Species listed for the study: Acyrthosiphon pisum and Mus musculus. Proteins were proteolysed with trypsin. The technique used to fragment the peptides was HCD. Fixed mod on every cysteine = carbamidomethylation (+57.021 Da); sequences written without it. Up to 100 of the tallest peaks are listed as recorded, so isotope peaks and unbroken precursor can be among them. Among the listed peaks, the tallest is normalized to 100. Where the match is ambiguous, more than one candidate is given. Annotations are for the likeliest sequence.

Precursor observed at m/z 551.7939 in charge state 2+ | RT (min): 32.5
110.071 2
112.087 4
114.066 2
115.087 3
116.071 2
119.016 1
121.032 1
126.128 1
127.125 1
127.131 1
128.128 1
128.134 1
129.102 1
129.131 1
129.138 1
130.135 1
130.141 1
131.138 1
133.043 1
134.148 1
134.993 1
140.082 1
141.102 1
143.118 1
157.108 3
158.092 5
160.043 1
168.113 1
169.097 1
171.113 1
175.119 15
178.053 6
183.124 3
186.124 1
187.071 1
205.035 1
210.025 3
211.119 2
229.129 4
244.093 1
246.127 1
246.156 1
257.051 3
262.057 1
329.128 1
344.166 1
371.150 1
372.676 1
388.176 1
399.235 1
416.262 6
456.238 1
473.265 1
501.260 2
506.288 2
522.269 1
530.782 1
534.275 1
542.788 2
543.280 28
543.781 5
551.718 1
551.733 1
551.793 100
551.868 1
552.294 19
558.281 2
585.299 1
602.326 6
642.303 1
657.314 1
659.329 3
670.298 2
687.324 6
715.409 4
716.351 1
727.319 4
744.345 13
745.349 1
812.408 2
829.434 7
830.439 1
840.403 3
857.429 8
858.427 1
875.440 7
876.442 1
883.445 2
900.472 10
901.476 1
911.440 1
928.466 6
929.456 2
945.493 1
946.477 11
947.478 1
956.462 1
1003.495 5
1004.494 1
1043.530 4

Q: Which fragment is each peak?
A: 175.119: y1 +R | 246.156: y2 +A | 416.262: y4 +GL | 602.326: y6 +GE | 715.409: y7 +I | 875.440: y8 +C | 946.477: y9 +A | 388.176: b3 +RAC | 501.260: b4 +I | 558.281: b5 +G | 687.324: b6 +E | 344.166: b6++ | 744.345: b7 +G | 372.676: b7++ | 857.429: b8 +L | 928.466: b9 +A | 157.108: y1-H2O | 158.092: y1-NH3 | 229.129: y2-NH3 | 399.235: y4-NH3 | 585.299: y6-NH3 | 929.456: y9-NH3 | 211.119: b2-NH3 | 371.150: b3-NH3 | 670.298: b6-NH3 | 727.319: b7-NH3 | 840.403: b8-NH3 | 911.440: b9-NH3 | 473.265: a4 | 659.329: a6 | 716.351: a7 | 829.434: a8 | 900.472: a9 | 542.788: prec-H2O++ | 543.280: prec-NH3++ | 551.793: prec++ | 143.118: int(IG-CO) | 171.113: int(IG) | 187.071: int(GE) | 244.093: int(GEG) | 112.087: R-NH3 immonium | 133.043: C(cam) immonium | 543.781: prec-NH3++ 13C | 552.294: prec++ 13C | 745.349: b7 13C | 830.439: a8 13C | 858.427: b8 13C | 876.442: y8 13C | 901.476: a9 13C | 947.478: y9 13C

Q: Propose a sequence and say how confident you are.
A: RACIGEGLAR
P(correct): 0.99

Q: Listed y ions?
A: y1, y2, y4, y6, y7, y8 and y9.

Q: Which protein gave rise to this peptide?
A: Cytochrome P450 2C70 (Cyp2c70, Q91W64, Mus musculus), residues 432 to 441.